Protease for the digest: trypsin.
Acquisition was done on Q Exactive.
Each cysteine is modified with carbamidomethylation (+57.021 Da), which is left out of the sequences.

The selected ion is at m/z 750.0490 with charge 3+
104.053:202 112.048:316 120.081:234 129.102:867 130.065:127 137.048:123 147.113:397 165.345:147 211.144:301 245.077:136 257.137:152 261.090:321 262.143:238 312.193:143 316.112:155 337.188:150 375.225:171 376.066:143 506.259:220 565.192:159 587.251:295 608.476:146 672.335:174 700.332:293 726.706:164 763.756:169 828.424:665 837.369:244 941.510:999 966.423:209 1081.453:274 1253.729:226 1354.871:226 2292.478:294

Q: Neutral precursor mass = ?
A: 2247.125 Da, where the mass equals 3 times (m/z − 1.00728).

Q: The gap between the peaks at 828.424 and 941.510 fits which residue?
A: The match is leucine or isoleucine (L/I): gap 113.086, residue mass 113.084.

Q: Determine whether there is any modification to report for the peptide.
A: None.

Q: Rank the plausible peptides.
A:
  KLPITCDIILDEAMEMLDK 0.99

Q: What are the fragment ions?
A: y_1 = 147.11 | y_2 = 262.14 | y_3 = 375.23 | y_4 = 506.26 | y_7 = 837.37 | y_8 = 966.42 | y_9 = 1081.45 | b_7 = 828.42 | b_8 = 941.51 | y_1-18 = 129.10 | int(PIT) = 312.19 | int(DEA) = 316.11 | int(PITCD) = 587.25 | int(PITCDI) = 700.33 | Imm-M = 104.05

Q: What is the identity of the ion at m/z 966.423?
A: m/z 966.423 represents y_8, namely the last 8 residues (EAMEMLDK), charge 1+.

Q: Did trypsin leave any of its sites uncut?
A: It contains 1, located after K1.

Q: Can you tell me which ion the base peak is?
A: That peak, m/z 941.510, is b_8: the first 8 residues (KLPITCDI), charge 1+.

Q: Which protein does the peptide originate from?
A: DJ-1 family protein (TPE_0525, S6A2W4, Treponema pedis), residues 46 to 64.